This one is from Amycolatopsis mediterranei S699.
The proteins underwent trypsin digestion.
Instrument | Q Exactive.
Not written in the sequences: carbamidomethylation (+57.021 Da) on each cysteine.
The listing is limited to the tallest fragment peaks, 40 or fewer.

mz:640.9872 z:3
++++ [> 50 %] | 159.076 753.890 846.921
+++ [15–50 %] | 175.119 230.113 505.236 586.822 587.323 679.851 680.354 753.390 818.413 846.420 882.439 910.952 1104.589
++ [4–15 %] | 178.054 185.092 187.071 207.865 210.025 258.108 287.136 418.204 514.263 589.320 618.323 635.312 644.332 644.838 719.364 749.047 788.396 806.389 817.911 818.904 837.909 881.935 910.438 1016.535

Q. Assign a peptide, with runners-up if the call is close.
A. TGAGEFADRPLSTLSGGER (confidence 0.99)

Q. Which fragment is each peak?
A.
175.12	y1+
418.20	y4+
505.24	y5+
618.32	y6+
719.36	y7+
806.39	y8+
1016.54	y10+
586.82	y11++
644.33	y12++
679.85	y13++
753.39	y14++
817.91	y15++
846.42	y16++
881.94	y17++
910.44	y18++
159.08	b2+
230.11	b3+
287.14	b4+
788.40	y8-H2O+
837.91	y16-NH3++
635.31	precursor-NH3+++
187.07	internal GE
258.11	internal AGE
587.32	y11++ isotope
644.84	y12++ isotope

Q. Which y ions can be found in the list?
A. y1, y4, y5, y6, y7, y8, y10, y11, y12, y13, y14, y15, y16, y17 and y18.

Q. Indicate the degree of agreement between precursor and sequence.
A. Error +3.1 ppm vs. calculated m/z 640.9852.

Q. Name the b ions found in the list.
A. b2, b3 and b4.